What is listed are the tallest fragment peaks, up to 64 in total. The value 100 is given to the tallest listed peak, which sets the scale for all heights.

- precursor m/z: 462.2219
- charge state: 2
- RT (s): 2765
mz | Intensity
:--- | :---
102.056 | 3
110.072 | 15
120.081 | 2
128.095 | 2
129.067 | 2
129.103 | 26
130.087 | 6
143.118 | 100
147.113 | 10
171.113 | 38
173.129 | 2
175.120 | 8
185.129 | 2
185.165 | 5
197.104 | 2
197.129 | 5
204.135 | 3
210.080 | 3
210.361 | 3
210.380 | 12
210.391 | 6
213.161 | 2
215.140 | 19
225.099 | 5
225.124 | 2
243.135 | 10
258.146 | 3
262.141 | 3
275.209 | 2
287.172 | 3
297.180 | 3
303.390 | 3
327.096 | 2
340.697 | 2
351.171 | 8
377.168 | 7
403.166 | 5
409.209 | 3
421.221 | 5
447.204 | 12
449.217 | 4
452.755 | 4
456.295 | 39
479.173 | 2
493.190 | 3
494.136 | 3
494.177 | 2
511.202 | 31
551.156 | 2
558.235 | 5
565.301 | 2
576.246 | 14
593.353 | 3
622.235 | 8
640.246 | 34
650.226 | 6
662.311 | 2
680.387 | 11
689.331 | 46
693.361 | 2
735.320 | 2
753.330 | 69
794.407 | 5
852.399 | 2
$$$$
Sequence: AVLEC[+57.0215]M[+15.9949]GK (prob. 99%)
Modifications: carbamidomethylation on C5 and oxidation on M6
Calculated mass: 922.4252 Da
Precursor error: +4.4 ppm
Share of listed intensity explained: 72%
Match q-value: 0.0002
Protein's organism: Drosophila melanogaster
Observed mass: 922.429 Da
Order taken from the database: none
Matched peaks: 147.113 y1, 204.135 y2, 351.171 y3, 511.202 y4, 640.246 y5, 753.330 y6, 377.168 y6++, 852.399 y7, 171.113 b2, 129.103 y1-H2O, 130.087 y1-NH3, 287.172 y3-CH4SO, 447.204 y4-CH4SO, 493.190 y4-H2O, 494.177 y4-NH3, 576.246 y5-CH4SO, 622.235 y5-H2O, 689.331 y6-CH4SO, 735.320 y6-H2O, 143.118 a2, 185.165 internal VL-CO, 213.161 internal VL, 215.140 internal LE-CO, 225.124 internal LE-H2O, 243.135 internal LE, 403.166 internal LEC[+57.0215], 494.136 internal EC[+57.0215]M[+15.9949]G, 102.056 immonium E

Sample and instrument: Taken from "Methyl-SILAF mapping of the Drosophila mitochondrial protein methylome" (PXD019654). In terms of species, the sample is from Drosophila melanogaster. Protease for the digest: trypsin. Note that fragmentation was by HCD.